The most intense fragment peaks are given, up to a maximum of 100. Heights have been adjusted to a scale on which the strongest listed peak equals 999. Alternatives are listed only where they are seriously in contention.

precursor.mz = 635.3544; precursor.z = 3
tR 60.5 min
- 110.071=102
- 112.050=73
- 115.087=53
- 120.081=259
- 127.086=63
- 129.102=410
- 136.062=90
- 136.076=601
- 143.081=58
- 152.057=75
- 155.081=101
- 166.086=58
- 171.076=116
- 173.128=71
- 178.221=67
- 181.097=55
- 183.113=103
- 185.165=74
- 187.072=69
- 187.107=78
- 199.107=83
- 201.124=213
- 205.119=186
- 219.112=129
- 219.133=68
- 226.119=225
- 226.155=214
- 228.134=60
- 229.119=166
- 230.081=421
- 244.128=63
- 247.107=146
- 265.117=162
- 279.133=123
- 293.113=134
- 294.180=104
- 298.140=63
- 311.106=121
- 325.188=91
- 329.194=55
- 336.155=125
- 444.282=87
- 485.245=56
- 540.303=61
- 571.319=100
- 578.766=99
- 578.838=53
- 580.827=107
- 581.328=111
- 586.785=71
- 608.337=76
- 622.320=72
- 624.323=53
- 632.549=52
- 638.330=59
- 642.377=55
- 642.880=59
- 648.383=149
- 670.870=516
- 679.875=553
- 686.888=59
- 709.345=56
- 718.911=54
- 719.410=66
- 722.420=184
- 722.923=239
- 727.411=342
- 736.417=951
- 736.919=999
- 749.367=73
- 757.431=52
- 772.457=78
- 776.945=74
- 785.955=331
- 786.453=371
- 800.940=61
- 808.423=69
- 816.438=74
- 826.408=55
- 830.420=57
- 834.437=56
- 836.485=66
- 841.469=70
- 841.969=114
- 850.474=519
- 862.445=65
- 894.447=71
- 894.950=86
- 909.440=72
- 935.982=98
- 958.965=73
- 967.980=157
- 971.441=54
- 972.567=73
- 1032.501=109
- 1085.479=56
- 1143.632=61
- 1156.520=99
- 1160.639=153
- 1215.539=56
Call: YTRKVPQVSTPTLVEVS - near certain
Modified residues: none | Precursor error: -0.1 ppm | Taxon: Bos taurus | Measured neutral mass: 1903.041 Da | Residues whose order the peaks leave open: Y1-T2, R3-V5, P6-V8, S9-T10, P11-T12, V16-S17
Peaks accounted for: 136.076 immonium Y, 187.107 y2-H2O, 205.119 y2, 247.107 b2-H2O, 265.117 b2, 325.188 int. VPQ, 540.303 int. PTLVE, 580.827 b10++, 581.328 b10++ isotope, 648.383 b5, 670.870 b12-H2O++, 679.875 b12++, 736.417 b13++, 736.919 b13++ isotope, 776.945 b14-H2O++, 785.955 b14++, 786.453 b14++ isotope, 841.469 b15-H2O++, 841.969 b15-H2O++ isotope, 850.474 b15++, 972.567 b8, 1160.639 b10

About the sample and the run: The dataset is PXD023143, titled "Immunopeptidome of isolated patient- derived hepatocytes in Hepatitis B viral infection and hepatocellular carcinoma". The sample was sourced from Homo sapiens. Experimental condition: extract: HLA-I bound peptides (immunoprecipitation). The peptides were measured without protease digestion. Which instrument and fragmentation? Orbitrap Fusion Lumos and HCD.